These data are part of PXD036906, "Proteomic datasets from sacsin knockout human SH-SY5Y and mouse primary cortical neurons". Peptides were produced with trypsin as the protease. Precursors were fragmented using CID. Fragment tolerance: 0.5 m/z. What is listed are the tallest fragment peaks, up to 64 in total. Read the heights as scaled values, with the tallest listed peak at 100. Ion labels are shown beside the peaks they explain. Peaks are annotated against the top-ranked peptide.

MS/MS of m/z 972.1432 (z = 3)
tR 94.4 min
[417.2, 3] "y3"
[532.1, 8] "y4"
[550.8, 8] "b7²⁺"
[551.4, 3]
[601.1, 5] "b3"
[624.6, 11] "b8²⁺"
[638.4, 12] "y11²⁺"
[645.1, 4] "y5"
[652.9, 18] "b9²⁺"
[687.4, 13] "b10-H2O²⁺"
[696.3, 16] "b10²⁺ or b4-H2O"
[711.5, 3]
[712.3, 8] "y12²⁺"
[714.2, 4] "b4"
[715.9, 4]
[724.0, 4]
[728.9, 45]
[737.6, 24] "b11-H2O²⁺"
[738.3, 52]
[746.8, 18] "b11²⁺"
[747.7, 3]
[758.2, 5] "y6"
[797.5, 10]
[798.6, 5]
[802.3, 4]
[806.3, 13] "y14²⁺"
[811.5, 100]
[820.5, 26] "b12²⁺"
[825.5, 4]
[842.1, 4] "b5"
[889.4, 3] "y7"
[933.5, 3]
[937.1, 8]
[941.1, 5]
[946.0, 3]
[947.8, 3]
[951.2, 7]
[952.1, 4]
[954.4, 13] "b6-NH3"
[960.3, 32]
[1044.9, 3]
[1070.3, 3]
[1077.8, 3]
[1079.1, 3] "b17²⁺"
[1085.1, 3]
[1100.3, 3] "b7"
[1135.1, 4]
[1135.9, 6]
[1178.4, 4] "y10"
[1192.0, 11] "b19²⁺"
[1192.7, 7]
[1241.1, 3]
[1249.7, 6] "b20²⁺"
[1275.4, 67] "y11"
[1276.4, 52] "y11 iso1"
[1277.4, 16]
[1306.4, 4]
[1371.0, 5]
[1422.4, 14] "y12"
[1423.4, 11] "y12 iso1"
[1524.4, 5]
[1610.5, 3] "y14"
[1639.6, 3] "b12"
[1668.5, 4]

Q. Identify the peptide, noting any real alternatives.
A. [TMT6plex]-AYHLQEEFGSTFPSDSMLLDLER
Confidence: 0.99